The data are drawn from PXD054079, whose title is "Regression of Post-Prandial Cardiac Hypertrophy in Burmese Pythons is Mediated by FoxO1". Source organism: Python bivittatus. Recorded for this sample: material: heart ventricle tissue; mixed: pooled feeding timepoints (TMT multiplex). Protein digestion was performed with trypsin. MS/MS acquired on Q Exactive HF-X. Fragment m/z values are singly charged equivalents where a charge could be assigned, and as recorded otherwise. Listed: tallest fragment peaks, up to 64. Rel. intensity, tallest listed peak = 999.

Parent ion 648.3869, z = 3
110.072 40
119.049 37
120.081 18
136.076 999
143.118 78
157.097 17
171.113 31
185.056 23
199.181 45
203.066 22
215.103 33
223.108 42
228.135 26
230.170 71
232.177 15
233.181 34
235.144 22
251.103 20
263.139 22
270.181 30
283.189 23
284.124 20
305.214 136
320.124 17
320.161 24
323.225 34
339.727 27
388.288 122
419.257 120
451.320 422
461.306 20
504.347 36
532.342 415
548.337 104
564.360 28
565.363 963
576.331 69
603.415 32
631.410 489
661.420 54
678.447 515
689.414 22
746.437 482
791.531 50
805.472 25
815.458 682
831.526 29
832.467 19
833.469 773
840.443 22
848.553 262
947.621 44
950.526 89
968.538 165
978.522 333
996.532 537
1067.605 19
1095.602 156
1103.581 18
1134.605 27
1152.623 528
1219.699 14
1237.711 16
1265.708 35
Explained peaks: imm Y = 136.076, y2 = 565.363, b5 = 833.469, b5-H2O = 815.458, b6 = 996.532, b8 = 1152.623, y3 = 678.447, b3 = 631.410, b4 = 746.437, y1 = 451.320, b2 = 532.342, b6-H2O = 978.522, y5 = 848.553, a6 = 968.538, b7 = 1095.602, tag ion = 305.214, b1 = 419.257, y2-NH3 = 548.337, int. GI-CO = 143.118, y3-NH3 = 661.420, y4 = 791.531, y6 = 947.621, int. SY-CO = 223.108, a2 = 504.347, b9 = 1265.708, int. VD = 215.103, a3 = 603.415, int. GI = 171.113, int. VGI = 270.181, y5-NH3 = 831.526, y3^2+ = 339.727, b8-H2O = 1134.605, int. IN = 228.135, a5 = 805.472, int. YVG = 320.161, int. DS-H2O = 185.056, int. DS = 203.066, int. YV-CO = 235.144, int. YV = 263.139, int. SY = 251.103, a7 = 1067.605, int. VG = 157.097, a9 = 1237.711
Proposed peptides: {"(+304.21)-NLVDSYVGIINK(+304.21)": "secure"}
Modifications: a TMTpro tag on the N-terminus and a TMTpro tag on K12; Molecular formula: C76[13C]14H149N17[15N]4O25; Matched intensity: 92%; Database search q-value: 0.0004; Protein match: Dynamin-2 (DNM2, A0A9F2QXR2); Position in protein: 658-669; Taxon: Python bivittatus; Residues the ladder does not order: none